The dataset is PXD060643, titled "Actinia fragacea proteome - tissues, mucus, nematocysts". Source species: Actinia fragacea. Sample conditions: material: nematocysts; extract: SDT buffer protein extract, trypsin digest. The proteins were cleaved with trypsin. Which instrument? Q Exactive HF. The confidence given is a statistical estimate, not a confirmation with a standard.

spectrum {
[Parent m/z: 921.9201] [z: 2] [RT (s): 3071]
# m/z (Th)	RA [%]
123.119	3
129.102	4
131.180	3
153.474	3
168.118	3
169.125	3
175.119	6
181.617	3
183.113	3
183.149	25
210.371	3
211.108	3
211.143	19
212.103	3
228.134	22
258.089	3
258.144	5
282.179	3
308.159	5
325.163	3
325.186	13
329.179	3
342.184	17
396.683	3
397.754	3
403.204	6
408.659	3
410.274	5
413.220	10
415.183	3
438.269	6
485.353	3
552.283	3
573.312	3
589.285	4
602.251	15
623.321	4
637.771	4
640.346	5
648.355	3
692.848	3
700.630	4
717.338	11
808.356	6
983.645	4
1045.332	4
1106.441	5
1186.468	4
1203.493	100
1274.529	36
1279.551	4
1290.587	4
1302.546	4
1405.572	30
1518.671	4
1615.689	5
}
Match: LNPIMAPC[Carbamidomethyl]NDQWGNGR (prob. 99%)
PTMs: carbamidomethylation on C8
Molecular formula: C77H119N25O24S2
Cleavages seen: 10 of 15
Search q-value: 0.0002
Protein: Ferritin (LOC116295309, A0A6P8HU65)
Protein positions: 133-148
Stretches of unproven order: L1-N2, C8-D10, G13-G15
Annotation: [(175.119, "y1"), (403.204, "y4"), (589.285, "y5"), (717.338, "y6"), (1106.441, "y9"), (1203.493, "y10"), (602.251, "y10++"), (1274.529, "y11"), (637.771, "y11++"), (1405.572, "y12"), (1615.689, "y14"), (808.356, "y14++"), (228.134, "b2"), (325.186, "b3"), (438.269, "b4"), (640.346, "b6"), (1186.468, "y10-NH3"), (211.108, "b2-NH3"), (308.159, "b3-NH3"), (552.283, "b5-NH3"), (623.321, "b6-NH3"), (410.274, "a4"), (183.149, "PI-CO internal"), (211.143, "PI internal"), (212.103, "NP internal"), (258.089, "PC[Carbamidomethyl] internal"), (342.184, "PIM internal"), (413.220, "PIMA internal")]